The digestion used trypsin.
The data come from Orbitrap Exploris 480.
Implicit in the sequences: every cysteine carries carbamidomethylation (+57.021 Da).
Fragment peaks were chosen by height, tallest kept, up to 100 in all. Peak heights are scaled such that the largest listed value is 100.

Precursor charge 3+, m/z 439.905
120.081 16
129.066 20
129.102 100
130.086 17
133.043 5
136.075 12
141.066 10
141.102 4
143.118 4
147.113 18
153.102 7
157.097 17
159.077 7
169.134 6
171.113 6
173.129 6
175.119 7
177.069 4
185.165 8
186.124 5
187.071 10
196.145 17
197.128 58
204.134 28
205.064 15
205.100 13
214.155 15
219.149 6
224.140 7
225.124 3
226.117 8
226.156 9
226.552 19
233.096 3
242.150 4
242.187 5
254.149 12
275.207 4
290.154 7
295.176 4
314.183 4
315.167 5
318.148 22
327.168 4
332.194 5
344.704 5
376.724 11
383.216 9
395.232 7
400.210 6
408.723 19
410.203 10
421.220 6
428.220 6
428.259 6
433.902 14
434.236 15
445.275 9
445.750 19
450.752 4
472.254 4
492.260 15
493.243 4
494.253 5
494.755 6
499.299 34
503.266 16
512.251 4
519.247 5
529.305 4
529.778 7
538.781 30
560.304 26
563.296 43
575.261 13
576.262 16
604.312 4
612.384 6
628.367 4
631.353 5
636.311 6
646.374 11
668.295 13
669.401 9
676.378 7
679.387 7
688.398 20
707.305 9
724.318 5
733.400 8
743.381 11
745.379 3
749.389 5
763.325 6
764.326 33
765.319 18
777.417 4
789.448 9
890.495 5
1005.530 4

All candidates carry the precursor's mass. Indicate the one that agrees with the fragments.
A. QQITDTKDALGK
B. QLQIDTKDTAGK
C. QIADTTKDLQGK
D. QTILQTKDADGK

Best fit: C
The matched b and y ions number 2 for A, 4 for B, 16 for C and 2 for D.

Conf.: 0.99
Fragment matches:
* 129.10 = y1-H2O
* 538.78 = y10++
* 204.13 = y2
* 560.30 = y5
* 688.40 = y6
* 445.75 = y8++
* 147.11 = y1
* 130.09 = y1-NH3
* 503.27 = y9++
* 214.16 = a2
* 434.24 = parent-NH3+++
* 433.90 = parent-H2O+++
* 410.20 = b4-H2O
* 445.28 = y4
* 789.45 = y7
* 395.23 = y7++
* 224.14 = b2-H2O
* 529.78 = y10-H2O++
* 428.22 = b4
* 494.76 = y9-NH3++
* 890.50 = y8
* 315.17 = y3-NH3
* 344.70 = y6++
* 332.19 = y3
* 186.12 = y2-H2O
* 494.25 = y9-H2O++
* 295.18 = b3-H2O
* 242.15 = b2
* 314.18 = y3-H2O
* 1005.53 = y9
* 225.12 = b2-NH3
Likely co-fragmented peptide: M[Oxidation]GIAAVM[Oxidation]R [z=2] - y1 175.12, b2 205.06, b3 318.15, y3 421.22, y4 492.26, y5 563.30, y6 676.38, y7 733.40